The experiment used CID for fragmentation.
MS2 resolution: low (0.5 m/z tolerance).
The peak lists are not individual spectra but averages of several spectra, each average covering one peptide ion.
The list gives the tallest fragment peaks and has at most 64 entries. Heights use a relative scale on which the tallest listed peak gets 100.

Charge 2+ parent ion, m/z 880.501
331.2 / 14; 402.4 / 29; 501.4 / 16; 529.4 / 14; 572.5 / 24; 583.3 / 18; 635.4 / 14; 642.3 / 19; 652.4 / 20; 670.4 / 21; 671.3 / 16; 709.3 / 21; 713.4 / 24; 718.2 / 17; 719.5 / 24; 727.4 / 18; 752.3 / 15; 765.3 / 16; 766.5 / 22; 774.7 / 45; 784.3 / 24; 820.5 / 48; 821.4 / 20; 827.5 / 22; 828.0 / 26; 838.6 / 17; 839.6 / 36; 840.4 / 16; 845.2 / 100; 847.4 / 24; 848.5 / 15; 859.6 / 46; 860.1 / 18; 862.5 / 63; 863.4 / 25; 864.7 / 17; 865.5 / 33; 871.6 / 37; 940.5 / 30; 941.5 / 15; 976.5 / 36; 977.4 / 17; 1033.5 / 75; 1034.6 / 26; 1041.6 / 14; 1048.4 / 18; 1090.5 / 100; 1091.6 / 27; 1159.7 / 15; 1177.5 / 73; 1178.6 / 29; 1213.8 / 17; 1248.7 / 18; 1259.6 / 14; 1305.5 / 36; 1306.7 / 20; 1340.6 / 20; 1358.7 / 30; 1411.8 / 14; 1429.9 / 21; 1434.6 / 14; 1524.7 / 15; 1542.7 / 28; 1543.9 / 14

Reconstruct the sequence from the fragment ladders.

The 2+ precursor at m/z 880.501 corresponds to a neutral mass of 1758.987 Da.

y ions: C-terminus first, starting mass water plus a proton (19.018):
y 331.2: +312.2 = possibly R + R
y 402.4: +71.2 = A
y 501.4: +99.0 = V
y 572.5: +71.1 = A
y 719.5: +147.0 = F
y 820.5: +101.0 = T
y 976.5: +156.0 = a gap that could be R, or G + V
y 1033.5: +57.0 = G
y 1090.5: +57.0 = G
y 1177.5: +87.0 = S
y 1248.7: +71.2 = A
y 1305.5: +56.8 = G
y 1434.6: +129.1 = E
From the final y ion to the whole peptide (MH+): 325.4 = a gap of unknown composition

For the b series, read from the N-terminus and start from a proton (1.007):
b 583.3: +582.3 = a gap of unknown composition
b 670.4: +87.1 = S
b 727.4: +57.0 = G
b 784.3: +56.9 = G
b 940.5: +156.2 = a gap that could be R, or G + V
b 1041.6: +101.1 = T
b 1259.6: +218.0 = a gap that could be A + F, or A + M(+15.99), or C + D, or M + S
b 1358.7: +99.1 = V
b 1542.7: +184.0 = a gap that could be A + L/I, or P + S
From the final b ion to the whole peptide (MH+ minus water): 199.3 = a gap that could be A + K/Q

Across the two ladders, b 1542.7 to the complement of y 331.2: 112.9 = L/I

Together the steps give {325.4}EGASGG{156.2}TFAVAL{199.3}, with each open stretch written as its mass. Each L may be isoleucine.

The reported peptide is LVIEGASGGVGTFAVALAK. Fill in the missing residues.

LVI weighs 325.237, for the gap of 325.4.
VG weighs 156.090, for the gap of 156.2.
AK weighs 199.132, for the gap of 199.3.
The peptide's calculated mass is 1758.988 Da.

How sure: 0.99
Explained peaks: 1090.5 [y12], 1033.5 [y11], 1177.5 [y13], 820.5 [y8], 774.7 [y17++], 871.6 [p-H2O++], 1305.5 [y15], 976.5 [y10], 865.5 [b10-H2O], 940.5 [b11], 1358.7 [b15], 402.4 [y4], 1178.6 [y13 isotope], 1542.7 [b17], 1091.6 [y12 isotope], 1034.6 [y11 isotope], 784.3 [b9], 572.5 [y6], 719.5 [y7], 709.3 [b8-H2O], 670.4 [b7], 1306.7 [y15 isotope], 652.4 [b7-H2O], 821.4 [y8 isotope], 1340.6 [b15-H2O], 642.3 [a7], 1248.7 [y14], 727.4 [b8], 583.3 [b6], 977.4 [y10 isotope], 501.4 [y5], 941.5 [b11 isotope], 1524.7 [b17-H2O], 1434.6 [y16], 1041.6 [b12], 1259.6 [b14], 331.2 [y3], 1411.8 [b16-H2O]